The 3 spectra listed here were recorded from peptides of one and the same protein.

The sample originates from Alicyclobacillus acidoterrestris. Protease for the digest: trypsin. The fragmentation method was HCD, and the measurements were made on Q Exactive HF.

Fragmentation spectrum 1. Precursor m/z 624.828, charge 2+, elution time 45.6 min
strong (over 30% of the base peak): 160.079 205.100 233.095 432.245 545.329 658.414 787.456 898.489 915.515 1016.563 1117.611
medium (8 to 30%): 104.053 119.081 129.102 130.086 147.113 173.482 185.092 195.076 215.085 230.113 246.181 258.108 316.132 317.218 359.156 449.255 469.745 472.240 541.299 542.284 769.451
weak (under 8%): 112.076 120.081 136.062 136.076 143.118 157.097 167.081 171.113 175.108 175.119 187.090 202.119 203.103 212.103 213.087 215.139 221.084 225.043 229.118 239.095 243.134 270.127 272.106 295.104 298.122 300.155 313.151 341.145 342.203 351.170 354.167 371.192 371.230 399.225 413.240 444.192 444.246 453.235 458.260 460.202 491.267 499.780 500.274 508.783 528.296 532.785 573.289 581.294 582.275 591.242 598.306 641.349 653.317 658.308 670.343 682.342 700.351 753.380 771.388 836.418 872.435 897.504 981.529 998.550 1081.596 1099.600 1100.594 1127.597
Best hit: MTTQEILDAVK (confidence 99%)
Marked peaks: 147.11 (y1), 246.18 (y2), 317.22 (y3), 432.25 (y4), 545.33 (y5), 658.41 (y6), 787.46 (y7), 915.52 (y8), 458.26 (y8 2+), 1016.56 (y9), 508.78 (y9 2+), 1117.61 (y10), 233.10 (b2), 591.24 (b5), 129.10 (y1-H2O), 130.09 (y1-NH3), 769.45 (y7-H2O), 897.50 (y8-H2O), 898.49 (y8-NH3), 449.26 (y8-H2O 2+), 998.55 (y9-H2O), 499.78 (y9-H2O 2+), 500.27 (y9-NH3 2+), 1099.60 (y10-H2O), 215.09 (b2-H2O), 316.13 (b3-H2O), 444.19 (b4-H2O), 205.10 (a2), 143.12 (AV-CO internal), 171.11 (AV internal), 175.11 (TT-CO internal), 185.09 (TT-H2O internal), 202.12 (TQ-CO internal), 203.10 (TT internal), 212.10 (TQ-H2O internal), 215.14 (EI-CO internal), 229.12 (LD internal), 230.11 (TQ internal), 243.13 (EI internal), 258.11 (QE internal), 300.16 (LDA internal), 341.15 (TQE-H2O internal), 342.20 (ILD internal), 359.16 (TQE internal), 371.19 (QEI internal), 399.23 (LDAV internal), 413.24 (ILDA internal), 460.20 (TTQE internal), 472.24 (TQEI internal), 104.05 (imm(M)), 1100.59 (y10-H2O M+1)

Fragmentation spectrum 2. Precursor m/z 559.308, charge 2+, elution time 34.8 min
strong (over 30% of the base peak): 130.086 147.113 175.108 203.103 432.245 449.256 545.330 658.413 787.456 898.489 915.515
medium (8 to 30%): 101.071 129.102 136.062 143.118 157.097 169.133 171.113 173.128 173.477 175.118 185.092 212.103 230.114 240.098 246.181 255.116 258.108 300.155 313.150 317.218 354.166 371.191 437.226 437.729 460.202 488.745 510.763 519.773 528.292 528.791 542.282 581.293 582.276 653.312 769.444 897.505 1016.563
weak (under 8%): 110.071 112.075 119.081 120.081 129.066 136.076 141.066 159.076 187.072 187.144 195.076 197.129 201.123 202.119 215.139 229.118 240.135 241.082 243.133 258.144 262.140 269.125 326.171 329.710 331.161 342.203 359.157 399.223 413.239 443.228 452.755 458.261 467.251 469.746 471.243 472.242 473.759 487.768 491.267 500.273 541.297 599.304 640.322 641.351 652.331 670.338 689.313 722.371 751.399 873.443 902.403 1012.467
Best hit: TTQEILDAVK (confidence 99%)
Marked peaks: 147.11 (y1), 246.18 (y2), 317.22 (y3), 432.25 (y4), 545.33 (y5), 658.41 (y6), 329.71 (y6 2+), 787.46 (y7), 915.52 (y8), 458.26 (y8 2+), 1016.56 (y9), 203.10 (b2), 331.16 (b3), 460.20 (b4), 129.10 (y1-H2O), 130.09 (y1-NH3), 769.44 (y7-H2O), 897.51 (y8-H2O), 898.49 (y8-NH3), 449.26 (y8-H2O 2+), 500.27 (y9-NH3 2+), 185.09 (b2-H2O), 313.15 (b3-H2O), 175.11 (a2), 143.12 (AV-CO internal), 159.08 (DA-CO internal), 171.11 (AV internal), 187.07 (DA internal), 201.12 (LD-CO internal), 202.12 (TQ-CO internal), 212.10 (TQ-H2O internal), 215.14 (EI-CO internal), 229.12 (LD internal), 230.11 (TQ internal), 240.10 (QE-H2O internal), 243.13 (EI internal), 258.11 (QE internal), 300.16 (LDA internal), 342.20 (ILD internal), 359.16 (TQE internal), 371.19 (QEI internal), 399.22 (LDAV internal), 413.24 (ILDA internal), 471.24 (EILD internal), 472.24 (TQEI internal), 101.07 (imm(Q))

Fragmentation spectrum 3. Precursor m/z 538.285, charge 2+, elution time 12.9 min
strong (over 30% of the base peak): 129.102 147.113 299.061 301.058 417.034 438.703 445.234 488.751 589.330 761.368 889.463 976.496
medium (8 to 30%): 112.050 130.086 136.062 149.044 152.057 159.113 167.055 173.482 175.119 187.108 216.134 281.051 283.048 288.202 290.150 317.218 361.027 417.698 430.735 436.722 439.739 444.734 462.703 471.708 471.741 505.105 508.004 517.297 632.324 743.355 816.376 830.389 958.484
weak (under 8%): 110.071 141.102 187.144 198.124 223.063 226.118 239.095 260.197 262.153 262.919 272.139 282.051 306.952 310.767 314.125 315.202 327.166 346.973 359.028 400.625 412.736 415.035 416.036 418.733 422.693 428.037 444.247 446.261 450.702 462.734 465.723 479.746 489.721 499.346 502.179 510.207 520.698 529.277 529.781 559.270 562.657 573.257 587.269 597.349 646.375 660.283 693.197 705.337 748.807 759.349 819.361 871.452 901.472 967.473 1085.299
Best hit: VSKEDAEGIK (confidence 99%)
Marked peaks: 147.11 (y1), 260.20 (y2), 317.22 (y3), 446.26 (y4), 517.30 (y5), 632.32 (y6), 761.37 (y7), 889.46 (y8), 445.23 (y8 2+), 976.50 (y9), 488.75 (y9 2+), 187.11 (b2), 315.20 (b3), 444.25 (b4), 559.27 (b5), 759.35 (b7), 816.38 (b8), 129.10 (y1-H2O), 130.09 (y1-NH3), 743.36 (y7-H2O), 871.45 (y8-H2O), 436.72 (y8-NH3 2+), 958.48 (y9-H2O), 479.75 (y9-H2O 2+), 159.11 (a2), 529.28 (precursor-H2O 2+), 198.12 (SK-H2O internal), 216.13 (SK internal)

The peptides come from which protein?
Large ribosomal subunit protein bL12 (rplL, T0BZS6).

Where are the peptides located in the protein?
MTTQEILDAVK (1-11), TTQEILDAVK (2-11), VSKEDAEGIK (100-109).

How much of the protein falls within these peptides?
They account for 21 of the protein's 122 residues (17%).